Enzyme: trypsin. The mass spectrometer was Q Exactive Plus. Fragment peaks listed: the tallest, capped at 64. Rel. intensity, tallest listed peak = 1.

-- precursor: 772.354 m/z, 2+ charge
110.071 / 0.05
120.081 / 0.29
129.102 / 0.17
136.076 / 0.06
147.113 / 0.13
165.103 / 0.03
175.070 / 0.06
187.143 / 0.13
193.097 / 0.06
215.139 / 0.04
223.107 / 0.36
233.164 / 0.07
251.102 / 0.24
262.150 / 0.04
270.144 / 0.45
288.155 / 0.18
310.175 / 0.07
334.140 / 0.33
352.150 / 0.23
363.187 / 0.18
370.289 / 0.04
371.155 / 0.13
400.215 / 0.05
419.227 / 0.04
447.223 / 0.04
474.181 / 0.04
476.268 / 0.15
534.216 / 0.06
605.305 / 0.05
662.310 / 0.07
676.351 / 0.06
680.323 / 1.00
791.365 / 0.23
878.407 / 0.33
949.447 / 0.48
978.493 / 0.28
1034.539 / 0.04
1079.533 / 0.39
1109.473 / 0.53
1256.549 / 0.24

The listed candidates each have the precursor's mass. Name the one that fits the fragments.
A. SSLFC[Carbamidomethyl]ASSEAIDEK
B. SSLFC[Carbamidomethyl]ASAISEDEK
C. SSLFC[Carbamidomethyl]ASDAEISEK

Select C (SSLFC[Carbamidomethyl]ASDAEISEK).

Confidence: secure, 99%
Assigned peaks: 120.081 [immonium F]; 129.102 [y1-H2O]; 147.113 [y1]; 175.070 [b2]; 270.144 [b3-H2O]; 288.155 [b3]; 363.187 [y3]; 476.268 [y4]; 605.305 [y5]; 676.351 [y6]; 791.365 [y7]; 878.407 [y8]; 949.447 [y9]; 1109.473 [y10]; 1256.549 [y11]